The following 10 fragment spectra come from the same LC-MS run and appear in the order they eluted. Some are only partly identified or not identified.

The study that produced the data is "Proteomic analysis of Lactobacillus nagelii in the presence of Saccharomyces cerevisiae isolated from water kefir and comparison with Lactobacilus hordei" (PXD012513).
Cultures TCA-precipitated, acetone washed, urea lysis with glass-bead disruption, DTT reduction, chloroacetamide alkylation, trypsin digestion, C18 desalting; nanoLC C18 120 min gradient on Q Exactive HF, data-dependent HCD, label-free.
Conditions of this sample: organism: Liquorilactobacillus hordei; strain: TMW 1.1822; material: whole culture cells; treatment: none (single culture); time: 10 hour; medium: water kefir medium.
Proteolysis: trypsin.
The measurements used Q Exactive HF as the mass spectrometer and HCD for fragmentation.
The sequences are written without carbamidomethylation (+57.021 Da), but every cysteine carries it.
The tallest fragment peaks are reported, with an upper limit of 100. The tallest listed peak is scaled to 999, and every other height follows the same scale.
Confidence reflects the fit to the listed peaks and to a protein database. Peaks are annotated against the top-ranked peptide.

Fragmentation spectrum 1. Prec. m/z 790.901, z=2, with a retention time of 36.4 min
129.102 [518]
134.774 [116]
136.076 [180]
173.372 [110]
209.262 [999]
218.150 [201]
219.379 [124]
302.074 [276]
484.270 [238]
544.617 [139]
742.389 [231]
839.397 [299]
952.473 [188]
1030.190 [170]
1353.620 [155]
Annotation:
- y2 +AK, 218.150
- y7, 839.397
- y8 +I, 952.473
- y12, 1353.620
- y1-H2O, 129.102
- imm(Y), 136.076
Best candidate: KVDSQAISNYQEAK (confidence 90%)
Calculated monoisotopic mass: 1579.7842 Da
Species: Liquorilactobacillus hordei

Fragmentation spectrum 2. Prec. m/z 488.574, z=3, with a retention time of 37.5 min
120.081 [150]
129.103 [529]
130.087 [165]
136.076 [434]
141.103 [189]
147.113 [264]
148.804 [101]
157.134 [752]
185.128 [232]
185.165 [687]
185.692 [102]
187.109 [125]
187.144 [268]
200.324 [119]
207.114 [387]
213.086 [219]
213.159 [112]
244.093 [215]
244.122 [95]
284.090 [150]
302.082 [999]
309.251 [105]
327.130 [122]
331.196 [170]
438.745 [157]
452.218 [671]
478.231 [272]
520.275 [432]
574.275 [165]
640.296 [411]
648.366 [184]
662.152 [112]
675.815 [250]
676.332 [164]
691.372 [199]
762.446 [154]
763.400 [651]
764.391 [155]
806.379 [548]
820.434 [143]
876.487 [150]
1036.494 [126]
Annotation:
- y1 +K, 147.113
- y3 +PS, 331.196
- y7, 820.434
- y9 +DT, 1036.494
- y11 2+ +DQ, 640.296
- y12 2+ +A, 675.815
- b2 +LA, 185.128
- y1-H2O, 129.103
- y1-NH3, 130.087
- y10-NH3 2+, 574.275
- a2, 157.134
- imm(F), 120.081
Best candidate: LADQDTEFGRPSK (confidence 90%)
Calculated monoisotopic mass: 1462.7052 Da
Species: Liquorilactobacillus hordei

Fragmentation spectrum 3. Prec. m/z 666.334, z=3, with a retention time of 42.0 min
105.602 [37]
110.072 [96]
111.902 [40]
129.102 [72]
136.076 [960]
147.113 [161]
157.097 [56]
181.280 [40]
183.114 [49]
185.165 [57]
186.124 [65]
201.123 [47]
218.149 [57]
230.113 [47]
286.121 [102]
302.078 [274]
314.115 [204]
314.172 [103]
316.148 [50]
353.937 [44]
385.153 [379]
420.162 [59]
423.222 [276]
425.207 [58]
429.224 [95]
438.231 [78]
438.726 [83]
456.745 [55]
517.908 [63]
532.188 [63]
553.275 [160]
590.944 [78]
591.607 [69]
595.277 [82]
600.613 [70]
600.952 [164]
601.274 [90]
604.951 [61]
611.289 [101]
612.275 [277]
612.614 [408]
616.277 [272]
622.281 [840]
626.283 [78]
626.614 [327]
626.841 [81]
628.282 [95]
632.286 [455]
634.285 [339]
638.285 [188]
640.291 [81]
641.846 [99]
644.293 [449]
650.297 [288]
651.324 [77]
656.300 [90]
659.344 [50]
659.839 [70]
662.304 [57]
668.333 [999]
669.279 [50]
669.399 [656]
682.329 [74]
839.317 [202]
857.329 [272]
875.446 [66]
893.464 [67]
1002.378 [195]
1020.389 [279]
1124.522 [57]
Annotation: -
Best candidate: no reliable match

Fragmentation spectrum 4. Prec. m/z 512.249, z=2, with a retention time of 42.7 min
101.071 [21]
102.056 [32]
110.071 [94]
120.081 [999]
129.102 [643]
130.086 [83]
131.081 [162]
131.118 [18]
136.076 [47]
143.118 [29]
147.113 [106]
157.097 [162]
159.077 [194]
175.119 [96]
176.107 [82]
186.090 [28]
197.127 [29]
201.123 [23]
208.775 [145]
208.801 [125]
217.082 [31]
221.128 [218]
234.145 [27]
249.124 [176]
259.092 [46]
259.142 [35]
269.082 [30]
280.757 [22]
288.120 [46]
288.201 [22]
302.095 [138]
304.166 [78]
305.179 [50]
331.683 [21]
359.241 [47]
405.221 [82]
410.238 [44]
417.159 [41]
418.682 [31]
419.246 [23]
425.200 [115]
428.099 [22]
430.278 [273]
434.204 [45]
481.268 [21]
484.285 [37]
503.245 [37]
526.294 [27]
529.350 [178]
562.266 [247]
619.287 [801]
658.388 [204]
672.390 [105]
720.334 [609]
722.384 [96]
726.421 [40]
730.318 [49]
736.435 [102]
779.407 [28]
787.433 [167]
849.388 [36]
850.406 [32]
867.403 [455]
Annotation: -
Best candidate: none found

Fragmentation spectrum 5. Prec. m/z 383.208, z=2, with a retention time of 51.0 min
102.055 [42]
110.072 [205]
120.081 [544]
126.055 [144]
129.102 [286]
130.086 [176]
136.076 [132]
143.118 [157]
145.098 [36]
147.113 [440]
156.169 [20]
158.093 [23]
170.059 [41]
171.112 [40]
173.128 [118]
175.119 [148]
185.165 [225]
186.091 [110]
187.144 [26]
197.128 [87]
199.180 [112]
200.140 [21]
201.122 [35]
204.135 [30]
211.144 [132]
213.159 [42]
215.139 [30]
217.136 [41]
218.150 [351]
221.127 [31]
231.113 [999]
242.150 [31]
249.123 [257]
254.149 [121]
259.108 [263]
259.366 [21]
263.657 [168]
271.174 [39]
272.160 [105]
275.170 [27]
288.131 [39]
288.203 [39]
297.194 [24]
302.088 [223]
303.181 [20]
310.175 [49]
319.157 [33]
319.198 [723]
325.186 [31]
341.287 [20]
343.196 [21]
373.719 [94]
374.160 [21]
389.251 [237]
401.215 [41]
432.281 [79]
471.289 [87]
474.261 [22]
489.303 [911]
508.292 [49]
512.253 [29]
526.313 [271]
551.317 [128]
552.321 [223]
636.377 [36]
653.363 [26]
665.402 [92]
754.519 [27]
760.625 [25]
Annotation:
- y1 +K, 147.113
- y2 +A, 218.150
- y3 +T, 319.198
- y4 +L, 432.281
- y5 +G, 489.303
- y6 +F, 636.377
- y1-H2O, 129.102
- y1-NH3, 130.086
- y2-H2O, 200.140
- y2-NH3, 201.122
- y5-H2O, 471.289
- y6-NH3 2+, 310.175
- b2-H2O, 259.108
- a1, 102.055
- a2, 249.123
- int. GL-CO, 143.118
- int. GL, 171.112
- int. LT-CO, 187.144
- int. LT-H2O, 197.128
- int. LT, 215.139
- int. GLT-H2O, 254.149
- int. GLT, 272.160
- int. GLTA, 343.196
- imm(F), 120.081
Best candidate: EFGLTAK (confidence 90%)
Calculated monoisotopic mass: 764.4069 Da
Species: Liquorilactobacillus hordei

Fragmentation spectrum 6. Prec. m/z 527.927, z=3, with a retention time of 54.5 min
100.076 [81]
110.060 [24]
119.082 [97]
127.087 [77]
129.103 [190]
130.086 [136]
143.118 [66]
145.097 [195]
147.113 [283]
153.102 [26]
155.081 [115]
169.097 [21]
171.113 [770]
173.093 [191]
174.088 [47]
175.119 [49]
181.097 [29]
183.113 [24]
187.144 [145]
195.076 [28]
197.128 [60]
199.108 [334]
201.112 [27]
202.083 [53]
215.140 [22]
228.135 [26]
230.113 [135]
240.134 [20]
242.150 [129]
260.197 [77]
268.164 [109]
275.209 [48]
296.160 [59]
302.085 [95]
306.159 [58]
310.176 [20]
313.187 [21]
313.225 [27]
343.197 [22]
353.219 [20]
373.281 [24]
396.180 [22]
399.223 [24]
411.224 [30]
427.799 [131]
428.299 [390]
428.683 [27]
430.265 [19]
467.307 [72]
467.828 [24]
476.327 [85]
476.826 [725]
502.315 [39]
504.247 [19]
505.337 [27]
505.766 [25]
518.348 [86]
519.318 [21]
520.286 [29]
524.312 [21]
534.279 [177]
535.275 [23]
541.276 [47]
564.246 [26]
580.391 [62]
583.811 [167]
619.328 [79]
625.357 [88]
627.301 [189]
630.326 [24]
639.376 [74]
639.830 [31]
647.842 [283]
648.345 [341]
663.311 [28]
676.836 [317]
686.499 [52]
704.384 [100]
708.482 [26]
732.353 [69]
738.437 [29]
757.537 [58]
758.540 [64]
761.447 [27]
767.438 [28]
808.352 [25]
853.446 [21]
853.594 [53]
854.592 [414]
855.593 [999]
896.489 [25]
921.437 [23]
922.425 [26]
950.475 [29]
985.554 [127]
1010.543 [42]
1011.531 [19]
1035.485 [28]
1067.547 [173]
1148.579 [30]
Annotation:
- y1 +R, 175.119
- y2 +M, 306.159
- y4 +EE, 564.246
- y5 +V, 663.311
- y8 2+ +RYV, 541.276
- y10 2+ +GD, 627.301
- y11 2+ +V, 676.836
- b2 +TQ, 230.113
- y12-NH3 2+, 732.353
Best candidate: TQVGDRYVVEEMR (confidence 65%)
Apparently also in the isolation window: ATIGAVGNEQHELIK (3+, m/z 527.29): y1 147.113, b2 173.093, y2 260.197, b4 343.197, y3 373.281, y6 767.438, y7 896.489, y9 1067.547

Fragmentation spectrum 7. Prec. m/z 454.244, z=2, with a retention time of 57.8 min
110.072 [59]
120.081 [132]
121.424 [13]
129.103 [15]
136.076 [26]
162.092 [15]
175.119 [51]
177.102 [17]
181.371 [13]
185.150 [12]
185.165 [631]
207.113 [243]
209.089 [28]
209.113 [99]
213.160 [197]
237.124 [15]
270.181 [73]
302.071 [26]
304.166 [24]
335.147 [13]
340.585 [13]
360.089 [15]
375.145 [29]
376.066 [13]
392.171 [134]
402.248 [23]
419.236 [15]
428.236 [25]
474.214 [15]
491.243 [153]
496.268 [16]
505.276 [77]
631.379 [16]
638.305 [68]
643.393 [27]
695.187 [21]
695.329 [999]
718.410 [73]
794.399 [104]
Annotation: -
Best candidate: none found

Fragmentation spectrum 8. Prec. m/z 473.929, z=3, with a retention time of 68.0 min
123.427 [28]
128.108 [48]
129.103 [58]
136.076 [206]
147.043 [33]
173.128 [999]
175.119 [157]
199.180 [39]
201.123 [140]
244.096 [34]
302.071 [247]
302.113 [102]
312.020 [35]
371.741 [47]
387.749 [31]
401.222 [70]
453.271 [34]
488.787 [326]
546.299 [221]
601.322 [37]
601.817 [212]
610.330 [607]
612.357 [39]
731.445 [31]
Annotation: -
Best candidate: unknown

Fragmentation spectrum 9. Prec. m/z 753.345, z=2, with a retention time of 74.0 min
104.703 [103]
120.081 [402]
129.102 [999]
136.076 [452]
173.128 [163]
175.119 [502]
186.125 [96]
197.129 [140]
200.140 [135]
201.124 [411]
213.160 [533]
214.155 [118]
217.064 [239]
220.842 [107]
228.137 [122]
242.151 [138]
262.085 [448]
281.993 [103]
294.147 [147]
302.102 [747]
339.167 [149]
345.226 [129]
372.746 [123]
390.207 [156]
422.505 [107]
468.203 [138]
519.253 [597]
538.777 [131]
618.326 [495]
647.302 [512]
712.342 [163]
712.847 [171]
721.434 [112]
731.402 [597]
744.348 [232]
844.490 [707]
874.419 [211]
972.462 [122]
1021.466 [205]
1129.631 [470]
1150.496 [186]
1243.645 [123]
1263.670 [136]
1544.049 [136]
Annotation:
- y1 +R, 175.119
- y5, 647.302
- y7 +NI, 874.419
- y8 +M[Oxidation], 1021.466
- y9 +E, 1150.496
- b2 +QL, 242.151
- b3-NH3, 339.167
- b4-NH3, 468.203
- a2, 214.155
- parent-H2O 2+, 744.348
Best candidate: QLNEM[Oxidation]NIDDELR (confidence 90%)
Calculated monoisotopic mass: 1504.6828 Da
Species: Liquorilactobacillus hordei
Apparently also in the isolation window: M[Oxidation]NNGDILLVENTR (2+, m/z 752.87): b2 262.085, y3 390.207, y4 519.253, y5 618.326, y6 731.402, y7 844.490, y10 1129.631

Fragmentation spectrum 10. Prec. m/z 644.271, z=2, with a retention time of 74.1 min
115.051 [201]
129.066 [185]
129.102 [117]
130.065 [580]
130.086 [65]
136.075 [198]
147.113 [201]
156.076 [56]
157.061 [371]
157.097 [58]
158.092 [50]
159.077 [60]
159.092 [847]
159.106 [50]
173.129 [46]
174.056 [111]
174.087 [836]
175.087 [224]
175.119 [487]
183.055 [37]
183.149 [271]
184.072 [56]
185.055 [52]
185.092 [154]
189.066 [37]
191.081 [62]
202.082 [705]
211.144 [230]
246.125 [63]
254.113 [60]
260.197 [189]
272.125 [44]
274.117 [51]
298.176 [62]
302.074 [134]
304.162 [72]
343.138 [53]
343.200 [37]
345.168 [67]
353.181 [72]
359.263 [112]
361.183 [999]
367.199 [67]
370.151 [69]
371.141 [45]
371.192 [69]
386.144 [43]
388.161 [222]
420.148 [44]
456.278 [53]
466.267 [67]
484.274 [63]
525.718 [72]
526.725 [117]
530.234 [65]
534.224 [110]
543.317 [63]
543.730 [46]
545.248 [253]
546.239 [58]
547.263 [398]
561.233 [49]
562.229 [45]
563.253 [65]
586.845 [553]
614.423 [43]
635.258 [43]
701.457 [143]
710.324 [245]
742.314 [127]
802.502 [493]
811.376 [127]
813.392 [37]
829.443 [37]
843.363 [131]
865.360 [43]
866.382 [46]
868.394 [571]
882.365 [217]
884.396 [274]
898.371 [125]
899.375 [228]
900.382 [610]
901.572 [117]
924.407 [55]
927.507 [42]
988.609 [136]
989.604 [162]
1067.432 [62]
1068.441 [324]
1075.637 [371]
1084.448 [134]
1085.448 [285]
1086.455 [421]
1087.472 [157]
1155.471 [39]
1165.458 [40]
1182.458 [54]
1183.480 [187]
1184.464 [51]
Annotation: -
Best candidate: unidentified
Seems to contain ions of: LPSSVTSGVVVIK (2+, m/z 643.39): y1 147.113, b2 211.144, y2 260.197, b3 298.176, y3 359.263, b5 484.274, y6 614.423, y7 701.457, y8 802.502, y9 901.572, y10 988.609, y11 1075.637